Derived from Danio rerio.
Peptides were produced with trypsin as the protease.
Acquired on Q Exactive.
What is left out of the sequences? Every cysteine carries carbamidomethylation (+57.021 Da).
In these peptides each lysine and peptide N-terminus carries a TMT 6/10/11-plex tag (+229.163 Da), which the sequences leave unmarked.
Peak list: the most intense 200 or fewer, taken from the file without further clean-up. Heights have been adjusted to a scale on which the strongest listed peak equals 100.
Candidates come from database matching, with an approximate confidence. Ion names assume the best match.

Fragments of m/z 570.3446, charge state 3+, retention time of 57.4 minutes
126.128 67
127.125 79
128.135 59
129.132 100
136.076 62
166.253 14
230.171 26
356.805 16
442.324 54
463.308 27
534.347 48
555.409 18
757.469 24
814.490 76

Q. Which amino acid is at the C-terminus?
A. Lysine (K).

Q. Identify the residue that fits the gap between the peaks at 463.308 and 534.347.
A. The gap amounts to 71.039; the matching residue is alanine (A) at residue mass 71.037.

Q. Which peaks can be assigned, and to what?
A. 126.128 reporter ion, 127.125 reporter ion, 128.135 reporter ion, 129.132 reporter ion, 136.076 Y immonium, 230.171 intact tag, 442.324 b2, 463.308 y2, 534.347 y3, 555.409 b3, 757.469 b5, 814.490 b6

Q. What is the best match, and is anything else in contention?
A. LVLSDGVVYASK
Assignment confidence: 0.99